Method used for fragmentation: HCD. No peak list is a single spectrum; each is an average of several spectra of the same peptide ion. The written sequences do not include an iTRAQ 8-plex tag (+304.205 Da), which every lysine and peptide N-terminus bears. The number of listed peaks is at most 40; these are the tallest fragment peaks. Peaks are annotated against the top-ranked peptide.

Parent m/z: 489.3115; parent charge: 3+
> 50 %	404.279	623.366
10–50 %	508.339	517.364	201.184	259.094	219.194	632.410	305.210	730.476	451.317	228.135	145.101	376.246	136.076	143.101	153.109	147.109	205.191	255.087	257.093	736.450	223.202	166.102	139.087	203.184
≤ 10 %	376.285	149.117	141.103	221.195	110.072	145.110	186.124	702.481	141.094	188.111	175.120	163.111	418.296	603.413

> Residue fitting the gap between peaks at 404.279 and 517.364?
They sit 113.085 apart, and that matches leucine or isoleucine (L/I) (residue mass 113.084).

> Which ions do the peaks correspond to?
228.135 = int IN | 305.210 = tag ion | 376.285 = a(1) | 404.279 = b(1) | 451.317 = y(1) | 508.339 = y(2) | 517.364 = b(2) | 603.413 = a(3) | 623.366 = y(3) | 702.481 = a(4) | 730.476 = b(4) | 736.450 = y(4)

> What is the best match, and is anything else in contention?
VINVIN[+0.9840]GK 99%